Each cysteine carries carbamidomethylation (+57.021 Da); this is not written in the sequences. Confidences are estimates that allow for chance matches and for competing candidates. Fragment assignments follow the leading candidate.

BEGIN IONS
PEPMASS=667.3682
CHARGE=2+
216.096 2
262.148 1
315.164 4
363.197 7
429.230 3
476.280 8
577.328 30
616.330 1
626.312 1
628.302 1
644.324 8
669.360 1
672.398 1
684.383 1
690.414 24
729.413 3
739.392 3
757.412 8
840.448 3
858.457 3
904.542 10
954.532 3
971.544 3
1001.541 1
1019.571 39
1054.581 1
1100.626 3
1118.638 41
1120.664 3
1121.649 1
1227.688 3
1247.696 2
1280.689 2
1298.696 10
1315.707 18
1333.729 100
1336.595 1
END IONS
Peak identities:
262.148  y(2)+
363.197  y(3)+
476.280  y(4)+
577.328  y(5)+
690.414  y(6)+
904.542  y(7)+
1019.571  y(8)+
1118.638  y(9)+
216.096  b(2)+
315.164  b(3)+
644.324  b(5)+
757.412  b(6)+
858.457  b(7)+
971.544  b(8)+
672.398  y(6)-H2O+
1100.626  y(9)-H2O+
626.312  b(5)-H2O+
739.392  b(6)-H2O+
840.448  b(7)-H2O+
1054.581  b(9)-H2O+
616.330  a(5)+
729.413  a(6)+
1333.729  precursor+
429.230  int VDK[hydroxyisobutyryl]
Call: SQVDK[hydroxyisobutyryl]LTLTSR
Est. probability: 90%
Also possible: none close
Precursor error: -2.3 ppm
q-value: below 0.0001
Source protein: Ornithine aminotransferase, mitochondrial (Oat, P29758)
Protein positions: 103-113
Order not shown by the fragments: S1-Q2, S10-R11

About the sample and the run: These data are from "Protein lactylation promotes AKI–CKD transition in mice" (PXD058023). Sample origin: Mus musculus. Conditions of this sample: material: kidney. The proteins were cleaved with trypsin. Mass spectrometer: timsTOF Pro. The peak lists were processed by MaxQuant, which moves fragments of known charge to their 1+ m/z.